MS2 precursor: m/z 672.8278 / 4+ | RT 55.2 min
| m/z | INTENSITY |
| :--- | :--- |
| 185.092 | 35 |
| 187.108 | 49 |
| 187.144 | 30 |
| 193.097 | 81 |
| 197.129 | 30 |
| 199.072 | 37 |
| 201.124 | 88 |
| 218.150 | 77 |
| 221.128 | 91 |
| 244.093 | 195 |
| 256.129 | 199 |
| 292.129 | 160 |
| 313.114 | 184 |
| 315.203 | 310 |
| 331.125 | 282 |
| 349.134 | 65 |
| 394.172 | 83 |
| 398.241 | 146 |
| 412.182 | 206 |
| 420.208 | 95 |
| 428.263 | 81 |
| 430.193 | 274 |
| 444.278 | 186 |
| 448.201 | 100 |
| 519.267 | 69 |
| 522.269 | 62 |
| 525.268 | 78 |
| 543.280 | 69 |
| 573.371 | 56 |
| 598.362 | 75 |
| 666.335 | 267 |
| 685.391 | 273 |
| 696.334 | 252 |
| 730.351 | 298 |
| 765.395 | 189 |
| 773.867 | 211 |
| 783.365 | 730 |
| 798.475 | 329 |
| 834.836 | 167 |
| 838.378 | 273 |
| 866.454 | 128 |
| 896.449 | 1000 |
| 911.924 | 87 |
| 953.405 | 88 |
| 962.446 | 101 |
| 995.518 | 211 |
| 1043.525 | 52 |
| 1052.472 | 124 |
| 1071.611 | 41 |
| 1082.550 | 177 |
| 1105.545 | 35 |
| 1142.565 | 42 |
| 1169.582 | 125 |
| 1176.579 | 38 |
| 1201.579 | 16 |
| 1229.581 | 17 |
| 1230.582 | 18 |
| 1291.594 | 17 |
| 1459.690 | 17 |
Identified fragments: 1105.545 (y10); 1176.579 (y11); 1291.594 (y12); 1459.690 (y14); 730.351 (y14++); 773.867 (y15++); 838.378 (y16++); 911.924 (y17++); 962.446 (y18++); 519.267 (b5); 666.335 (b6); 765.395 (b7); 866.454 (b8); 1142.565 (b10); 1229.581 (b11); 187.108 (y2-NH3); 995.518 (b9-H2O); 783.365 (b15-H2O++); 256.129 (int SPA); 430.193 (int DAKD); 1230.582 (b11 M+1)
Suggested sequence: SRGFAFVTFESPADAKDAARDMNGK 0.90
Modified residues: none; Chemical formula: C116H178N34O38S; Share of listed intensity explained: 37%; Stretches of unproven order: S1-A5, P12-A13, K16-K25

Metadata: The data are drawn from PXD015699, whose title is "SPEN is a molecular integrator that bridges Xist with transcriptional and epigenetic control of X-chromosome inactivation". Organism(s): Mus musculus. Conditions of this sample: material: nuclear extract; extract: GFP-trap immunoprecipitate. Proteolysis: trypsin. Acquired on Q Exactive HF-X with HCD.